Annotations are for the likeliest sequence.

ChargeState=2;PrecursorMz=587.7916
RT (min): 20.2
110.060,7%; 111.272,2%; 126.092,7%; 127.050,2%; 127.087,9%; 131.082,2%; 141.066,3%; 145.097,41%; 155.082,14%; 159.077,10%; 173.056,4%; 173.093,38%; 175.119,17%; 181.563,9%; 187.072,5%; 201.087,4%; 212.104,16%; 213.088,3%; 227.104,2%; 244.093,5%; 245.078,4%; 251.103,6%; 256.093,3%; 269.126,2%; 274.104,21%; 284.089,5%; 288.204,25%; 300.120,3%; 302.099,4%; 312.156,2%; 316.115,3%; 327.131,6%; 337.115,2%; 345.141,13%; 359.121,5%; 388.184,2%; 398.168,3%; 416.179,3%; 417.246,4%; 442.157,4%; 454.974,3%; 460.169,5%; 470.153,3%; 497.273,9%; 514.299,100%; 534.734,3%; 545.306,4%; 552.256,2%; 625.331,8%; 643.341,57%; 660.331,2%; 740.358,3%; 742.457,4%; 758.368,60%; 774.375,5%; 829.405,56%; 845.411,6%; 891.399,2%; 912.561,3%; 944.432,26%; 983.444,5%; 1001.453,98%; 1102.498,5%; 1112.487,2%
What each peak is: {"175.12": "y1", "845.41": "y8", "774.38": "y7", "545.31": "y5", "417.25": "y3", "213.09": "b2-18", "312.16": "b3-18", "660.33": "y6"}
Peptide call: ETVANDGALER
Match probability: 90%
Precursor error: +5.2 ppm
Intensity explained: 5%
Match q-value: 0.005
Precursor neutral mass: 1173.569 Da
Residues the ladder does not order: E1-V3, G7-A8, L9-E10
Probable co-eluting peptide: ATGDADEPELR/2 at m/z 587.28, with b2 173.09, y2 288.20, b4 345.14, b5 416.18, y4 514.30, y5 643.34, y6 758.37, y7 829.41, y8 944.43, y9 1001.45, y10 1102.50

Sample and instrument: The biological material was derived from Saccharomyces cerevisiae. Experimental condition: material: cells; medium: medium lacking leucine and uracil. For digestion, trypsin was used. Spectra were acquired by HCD fragmentation; the instrument was Orbitrap Eclipse.